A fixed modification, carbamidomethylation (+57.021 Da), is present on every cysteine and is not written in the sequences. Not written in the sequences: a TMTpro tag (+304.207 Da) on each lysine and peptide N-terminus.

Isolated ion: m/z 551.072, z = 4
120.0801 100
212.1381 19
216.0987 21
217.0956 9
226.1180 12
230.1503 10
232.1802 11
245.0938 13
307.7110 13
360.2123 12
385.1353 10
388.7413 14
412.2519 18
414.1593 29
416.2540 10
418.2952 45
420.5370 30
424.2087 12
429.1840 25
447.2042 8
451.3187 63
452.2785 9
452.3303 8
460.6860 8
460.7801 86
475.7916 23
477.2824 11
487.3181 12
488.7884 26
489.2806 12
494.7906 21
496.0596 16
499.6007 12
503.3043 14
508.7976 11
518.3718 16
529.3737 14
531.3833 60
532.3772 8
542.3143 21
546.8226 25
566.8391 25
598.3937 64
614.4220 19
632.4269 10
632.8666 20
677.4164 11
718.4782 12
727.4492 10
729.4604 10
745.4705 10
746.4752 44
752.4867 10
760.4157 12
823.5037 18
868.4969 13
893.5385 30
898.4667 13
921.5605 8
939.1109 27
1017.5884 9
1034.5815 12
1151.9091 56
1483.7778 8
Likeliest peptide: ILTNFTGVMPPQFK [0.99]
Mods: only the fixed ones
Molecular formula: C91[13C]14H167N19[15N]4O25S
Matched intensity: 48%
Bonds covered: 9 of 13
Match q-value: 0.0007
Organism: Homo sapiens
Order taken from the database: T6-M9, P11-Q12
Peak identities:
120.0801 100 imm(F)
212.1381 19 ?
216.0987 21 internal-TN
217.0956 9 ?
226.1180 12 internal-PQ
230.1503 10 ?
232.1802 11 ?
245.0938 13 ?
307.7110 13 ?
360.2123 12 ?
385.1353 10 ?
388.7413 14 ?
412.2519 18 y4^2
414.1593 29 ?
416.2540 10 ?
418.2952 45 b1
420.5370 30 ?
424.2087 12 ?
429.1840 25 ?
447.2042 8 ?
451.3187 63 y1
452.2785 9 ?
452.3303 8 ?
460.6860 8 ?
460.7801 86 y5^2
475.7916 23 ?
477.2824 11 ?
487.3181 12 ?
488.7884 26 ?
489.2806 12 ?
494.7906 21 ?
496.0596 16 ?
499.6007 12 ?
503.3043 14 ?
508.7976 11 ?
518.3718 16 ?
529.3737 14 ?
531.3833 60 b2
532.3772 8 ?
542.3143 21 ?
546.8226 25 p-NH3^4
566.8391 25 ?
598.3937 64 y2
614.4220 19 b3-H2O
632.4269 10 b3
632.8666 20 ?
677.4164 11 ?
718.4782 12 a4
727.4492 10 ?
729.4604 10 b4-NH3
745.4705 10 ?
746.4752 44 b4
752.4867 10 ?
760.4157 12 ?
823.5037 18 y4
868.4969 13 ?
893.5385 30 b5
898.4667 13 ?
921.5605 8 ?
939.1109 27 ?
1017.5884 9 ?
1034.5815 12 b7-NH3
1151.9091 56 ?
1483.7778 8 ?

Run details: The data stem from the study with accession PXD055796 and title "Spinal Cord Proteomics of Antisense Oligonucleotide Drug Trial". The biological source of the sample is Homo sapiens. Post-mortem spinal cord tissue from C9orf72 ALS patients treated with the antisense oligonucleotide BIIB078, untreated C9orf72 ALS cases and controls was profiled by global proteomics to assess target engagement and proteome changes. Samples were TMT-multiplexed in two batches, each fractionated offline by high-pH reversed-phase chromatography. Sample details: run type: fraction series; material: spinal cord tissue; extract: high-pH reversed-phase peptide fraction; fraction: 55. Proteins were proteolysed with trypsin. Acquisition details: instrument Orbitrap Astral, fragmentation HCD.